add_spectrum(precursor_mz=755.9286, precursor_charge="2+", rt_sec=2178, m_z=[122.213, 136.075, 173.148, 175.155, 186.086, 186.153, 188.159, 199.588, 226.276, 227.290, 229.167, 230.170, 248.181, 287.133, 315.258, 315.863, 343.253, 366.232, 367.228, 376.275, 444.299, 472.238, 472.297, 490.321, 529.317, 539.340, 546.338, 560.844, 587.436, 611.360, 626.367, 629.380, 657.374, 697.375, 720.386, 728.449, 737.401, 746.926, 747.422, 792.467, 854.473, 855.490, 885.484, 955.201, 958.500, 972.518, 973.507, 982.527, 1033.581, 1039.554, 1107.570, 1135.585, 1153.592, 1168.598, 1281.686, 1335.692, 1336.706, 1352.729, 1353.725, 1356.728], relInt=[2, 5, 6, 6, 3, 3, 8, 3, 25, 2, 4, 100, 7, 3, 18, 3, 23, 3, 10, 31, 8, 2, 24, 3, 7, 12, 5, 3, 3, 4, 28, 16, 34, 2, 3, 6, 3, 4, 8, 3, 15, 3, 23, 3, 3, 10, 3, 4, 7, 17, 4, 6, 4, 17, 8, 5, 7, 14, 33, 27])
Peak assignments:
ion	m/z
y1 +K(+229.16)	376.275
y2 +Y	539.340
y3 +S	626.367
y5 +VE	854.473
y6 +Q	982.527
y7 +G	1039.554
y8 +E	1168.598
b1 +(+229.16)-L	343.253
b2 +E	472.297
b3 +G	529.317
b4 +Q	657.374
b6 +VE	885.484
b7 +S	972.518
b8 +Y	1135.585
y4-H2O	737.401
a1	315.258
a2	444.299
a4	629.380
precursor-H2O++	746.926
precursor-NH3++	747.422
int(GQ)	186.086
imm. Y	136.075
tag ion	230.170
Candidate sequences:
1) (+229.16)-LEGQVESYK(+229.16), probability 0.99
Mass error: -1.2 ppm
Explained intensity: 63%
Bonds covered: 7 of 8
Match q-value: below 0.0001
Protein match: Protein Hook homolog 3 (HOOK3, Q86VS8)
Protein's organism: Homo sapiens
Order not fixed by the main ion series: V5-E6

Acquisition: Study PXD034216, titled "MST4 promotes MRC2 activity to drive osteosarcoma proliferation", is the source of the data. Source organism: Homo sapiens. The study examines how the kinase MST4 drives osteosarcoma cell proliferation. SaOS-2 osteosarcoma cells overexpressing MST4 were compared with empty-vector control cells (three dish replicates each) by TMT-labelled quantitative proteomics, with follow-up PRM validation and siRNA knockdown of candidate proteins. The sample: strain: SaOS-2; material: osteosarcoma cells; tmt mix: MST4 overexpression and empty vector control, three replicates each. The peptides result from digestion with trypsin. Spectra were recorded on Orbitrap Fusion using HCD fragmentation.